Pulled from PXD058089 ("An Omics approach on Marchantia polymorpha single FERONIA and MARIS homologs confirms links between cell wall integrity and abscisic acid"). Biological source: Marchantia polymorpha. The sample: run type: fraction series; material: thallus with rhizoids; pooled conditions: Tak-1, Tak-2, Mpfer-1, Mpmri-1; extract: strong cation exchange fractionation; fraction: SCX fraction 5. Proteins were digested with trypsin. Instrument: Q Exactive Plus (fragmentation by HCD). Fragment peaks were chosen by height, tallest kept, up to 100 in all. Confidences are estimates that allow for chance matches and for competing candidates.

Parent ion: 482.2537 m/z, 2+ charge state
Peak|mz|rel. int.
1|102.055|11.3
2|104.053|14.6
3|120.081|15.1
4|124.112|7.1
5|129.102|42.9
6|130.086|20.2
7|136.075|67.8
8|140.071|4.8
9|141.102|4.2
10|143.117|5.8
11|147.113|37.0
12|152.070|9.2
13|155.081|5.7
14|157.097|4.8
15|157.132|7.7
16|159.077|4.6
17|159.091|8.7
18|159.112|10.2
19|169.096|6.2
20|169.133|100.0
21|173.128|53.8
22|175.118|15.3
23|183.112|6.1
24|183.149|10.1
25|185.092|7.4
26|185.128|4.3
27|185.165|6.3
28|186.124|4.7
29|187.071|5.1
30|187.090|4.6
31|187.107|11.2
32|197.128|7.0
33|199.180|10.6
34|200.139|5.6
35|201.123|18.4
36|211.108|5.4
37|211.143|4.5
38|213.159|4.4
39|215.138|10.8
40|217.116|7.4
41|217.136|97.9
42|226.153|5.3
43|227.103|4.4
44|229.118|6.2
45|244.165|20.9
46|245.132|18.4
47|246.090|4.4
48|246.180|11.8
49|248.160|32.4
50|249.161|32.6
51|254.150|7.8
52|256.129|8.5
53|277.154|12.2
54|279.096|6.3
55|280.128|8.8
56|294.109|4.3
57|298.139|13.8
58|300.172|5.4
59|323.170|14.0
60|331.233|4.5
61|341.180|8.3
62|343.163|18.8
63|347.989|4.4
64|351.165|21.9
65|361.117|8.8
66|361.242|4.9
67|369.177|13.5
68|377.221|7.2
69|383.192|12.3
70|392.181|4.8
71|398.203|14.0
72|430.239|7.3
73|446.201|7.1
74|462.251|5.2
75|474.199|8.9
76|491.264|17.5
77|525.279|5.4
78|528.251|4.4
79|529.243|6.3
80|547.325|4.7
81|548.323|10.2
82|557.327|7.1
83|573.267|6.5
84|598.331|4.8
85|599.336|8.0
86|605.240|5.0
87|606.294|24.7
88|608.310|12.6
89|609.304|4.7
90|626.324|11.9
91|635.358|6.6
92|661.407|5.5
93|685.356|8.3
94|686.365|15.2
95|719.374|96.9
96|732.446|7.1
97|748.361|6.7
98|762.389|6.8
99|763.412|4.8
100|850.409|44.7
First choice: IMLDNMVK - very high, 99%
Modified residues: none | Mass error: -0.1 ppm | Matched intensity: 34% | Backbone bonds with an ion: 7 of 7 | Order taken from the database: none
Fragment matches: imm M = 104.053, y1-H2O = 129.102, y1-NH3 = 130.086, y1 = 147.113, a2 = 217.136, b2 = 245.132, y2 = 246.180, internal LDN = 343.163, internal DNM = 361.117, y3 = 377.221, internal MLDN = 474.199, y4 = 491.264, y5 = 606.294, y6 = 719.374, y7 = 850.409